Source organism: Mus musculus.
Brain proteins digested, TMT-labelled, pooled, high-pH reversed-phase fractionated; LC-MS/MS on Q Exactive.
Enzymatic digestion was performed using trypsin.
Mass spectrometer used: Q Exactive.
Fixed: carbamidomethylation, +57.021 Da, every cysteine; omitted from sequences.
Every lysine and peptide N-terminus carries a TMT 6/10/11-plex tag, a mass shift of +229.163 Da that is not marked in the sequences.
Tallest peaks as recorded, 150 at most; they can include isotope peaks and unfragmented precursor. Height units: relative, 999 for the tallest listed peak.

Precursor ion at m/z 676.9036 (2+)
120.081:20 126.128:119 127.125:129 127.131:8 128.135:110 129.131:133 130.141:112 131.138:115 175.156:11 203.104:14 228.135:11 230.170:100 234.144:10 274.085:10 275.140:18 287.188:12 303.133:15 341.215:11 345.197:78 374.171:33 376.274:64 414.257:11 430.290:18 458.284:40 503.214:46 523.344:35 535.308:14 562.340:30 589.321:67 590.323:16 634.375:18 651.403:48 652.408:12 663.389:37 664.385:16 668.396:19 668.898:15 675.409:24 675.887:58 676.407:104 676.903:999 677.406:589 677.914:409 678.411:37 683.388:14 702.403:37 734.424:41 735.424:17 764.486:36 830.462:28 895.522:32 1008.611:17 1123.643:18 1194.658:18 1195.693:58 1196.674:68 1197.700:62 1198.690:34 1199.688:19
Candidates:
1) DIMIQFK (high)
PTMs: only the fixed ones; Calculated monoisotopic mass: 1351.7939 Da; Mass error: -1.0 ppm; Intensity explained: 81%; Organism: Mus musculus; Order not fixed by the main ion series: none
Ion assignments: 120.081 is imm. F, 126.128 is tag reporter, 127.125 is tag reporter, 127.131 is tag reporter, 128.135 is tag reporter, 129.131 is tag reporter, 130.141 is tag reporter, 131.138 is tag reporter, 230.170 is whole tag, 345.197 is b(1), 376.274 is y(1), 430.290 is a(2), 458.284 is b(2), 523.344 is y(2), 589.321 is b(3), 590.323 is b(3) iso1, 634.375 is y(3)-NH3, 651.403 is y(3), 652.408 is y(3) iso1, 668.396 is prec-NH3++, 668.898 is prec-NH3++ iso1, 676.903 is prec++, 677.406 is prec++ iso1, 677.914 is prec++ iso2, 678.411 is prec++ iso3, 702.403 is b(4), 764.486 is y(4), 830.462 is b(5), 895.522 is y(5), 1008.611 is y(6)